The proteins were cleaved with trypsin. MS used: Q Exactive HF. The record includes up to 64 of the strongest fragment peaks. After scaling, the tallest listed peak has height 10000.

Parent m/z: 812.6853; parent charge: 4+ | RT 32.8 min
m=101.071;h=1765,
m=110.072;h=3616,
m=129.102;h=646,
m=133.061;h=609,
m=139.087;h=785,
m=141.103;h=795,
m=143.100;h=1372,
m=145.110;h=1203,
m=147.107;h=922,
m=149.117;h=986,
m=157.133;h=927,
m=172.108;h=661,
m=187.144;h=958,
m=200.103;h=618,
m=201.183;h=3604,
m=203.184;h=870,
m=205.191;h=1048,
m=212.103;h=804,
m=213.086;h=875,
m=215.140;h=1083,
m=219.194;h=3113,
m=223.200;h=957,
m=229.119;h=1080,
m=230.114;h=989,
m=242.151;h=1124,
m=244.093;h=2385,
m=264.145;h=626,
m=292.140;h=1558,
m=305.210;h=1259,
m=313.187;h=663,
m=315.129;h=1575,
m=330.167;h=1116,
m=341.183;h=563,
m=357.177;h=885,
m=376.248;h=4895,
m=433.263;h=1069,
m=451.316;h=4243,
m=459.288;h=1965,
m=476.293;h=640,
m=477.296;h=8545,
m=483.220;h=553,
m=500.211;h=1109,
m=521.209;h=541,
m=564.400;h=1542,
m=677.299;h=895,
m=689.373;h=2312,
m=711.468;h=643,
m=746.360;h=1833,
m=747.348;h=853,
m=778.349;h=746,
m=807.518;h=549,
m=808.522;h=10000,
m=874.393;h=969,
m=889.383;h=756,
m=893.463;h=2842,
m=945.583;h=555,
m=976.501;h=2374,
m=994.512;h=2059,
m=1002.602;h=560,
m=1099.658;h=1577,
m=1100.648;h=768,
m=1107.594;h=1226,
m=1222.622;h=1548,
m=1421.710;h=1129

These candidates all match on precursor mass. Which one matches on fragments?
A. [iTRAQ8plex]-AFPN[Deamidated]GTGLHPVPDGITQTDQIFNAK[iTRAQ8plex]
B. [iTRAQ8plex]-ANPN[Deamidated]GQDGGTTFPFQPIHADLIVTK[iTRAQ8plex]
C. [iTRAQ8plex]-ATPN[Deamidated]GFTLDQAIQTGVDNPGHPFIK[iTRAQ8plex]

C

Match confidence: very strong
Peak labels: 101.071 = imm. Q | 110.072 = imm. H | 172.108 = QA-CO internal | 187.144 = TL-CO internal | 200.103 = QA internal | 212.103 = NP internal | 213.086 = PN[Deamidated] internal | 215.140 = TL internal | 229.119 = LD internal | 230.114 = QT internal | 242.151 = IQ internal | 244.093 = DQ internal | 292.140 = PGH internal | 305.210 = tag ion | 313.187 = QAI internal | 315.129 = DQA internal | 330.167 = TLD internal | 357.177 = LDQ internal | 376.248 = b1 | 451.316 = y1 | 459.288 = b2-H2O | 477.296 = b2 | 564.400 = y2 | 689.373 = b4 | 711.468 = y3 | 808.522 = y4 | 893.463 = b6 | 945.583 = y5 | 976.501 = b7-H2O | 994.512 = b7 | 1002.602 = y6 | 1099.658 = y7 | 1107.594 = b8 | 1222.622 = b9 | 1421.710 = b11